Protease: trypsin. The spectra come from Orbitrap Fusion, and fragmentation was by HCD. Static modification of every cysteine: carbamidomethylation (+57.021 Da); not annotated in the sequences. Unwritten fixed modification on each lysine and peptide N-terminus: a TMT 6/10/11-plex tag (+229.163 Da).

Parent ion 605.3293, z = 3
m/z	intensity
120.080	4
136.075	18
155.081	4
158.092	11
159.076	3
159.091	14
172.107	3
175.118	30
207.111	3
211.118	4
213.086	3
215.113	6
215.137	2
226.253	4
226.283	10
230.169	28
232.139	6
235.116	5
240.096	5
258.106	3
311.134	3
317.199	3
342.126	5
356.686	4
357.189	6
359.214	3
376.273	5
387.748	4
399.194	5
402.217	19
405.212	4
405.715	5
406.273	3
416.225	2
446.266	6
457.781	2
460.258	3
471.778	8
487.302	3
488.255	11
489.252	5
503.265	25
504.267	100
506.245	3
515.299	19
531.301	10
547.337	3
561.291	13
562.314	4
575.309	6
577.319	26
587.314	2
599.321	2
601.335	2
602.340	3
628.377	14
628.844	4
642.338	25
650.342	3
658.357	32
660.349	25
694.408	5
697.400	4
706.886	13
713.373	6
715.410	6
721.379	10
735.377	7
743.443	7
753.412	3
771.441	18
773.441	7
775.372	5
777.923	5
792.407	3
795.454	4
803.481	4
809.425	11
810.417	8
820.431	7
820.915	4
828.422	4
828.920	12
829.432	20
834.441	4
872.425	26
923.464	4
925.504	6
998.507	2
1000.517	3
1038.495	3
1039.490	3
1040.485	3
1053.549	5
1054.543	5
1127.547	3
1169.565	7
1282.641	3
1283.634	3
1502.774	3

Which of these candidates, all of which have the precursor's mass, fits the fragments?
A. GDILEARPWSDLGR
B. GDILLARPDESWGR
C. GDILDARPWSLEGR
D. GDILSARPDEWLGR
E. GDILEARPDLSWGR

D.

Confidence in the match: very high, 99%
Peak identities: 158.092 is y1-NH3, 159.091 is Imm-W, 175.118 is y1, 215.113 is y2-NH3, 230.169 is whole tag, 232.139 is y2, 342.126 is int(PDE), 357.189 is int(WLG), 402.217 is b2, 471.778 is b7 2+, 487.302 is a3, 506.245 is y8-NH3 2+, 515.299 is b3, 531.301 is y4, 599.321 is precursor-H2O 3+, 628.377 is b4, 642.338 is b10 2+, 650.342 is y11 2+, 660.349 is y5, 697.400 is b5-H2O, 706.886 is y12 2+, 715.410 is b5, 735.377 is b11 2+, 775.372 is y6, 820.431 is b13 2+, 872.425 is y7, 1169.565 is y10-NH3, 1282.641 is y11-NH3, 1283.634 is y11-NH3 isotope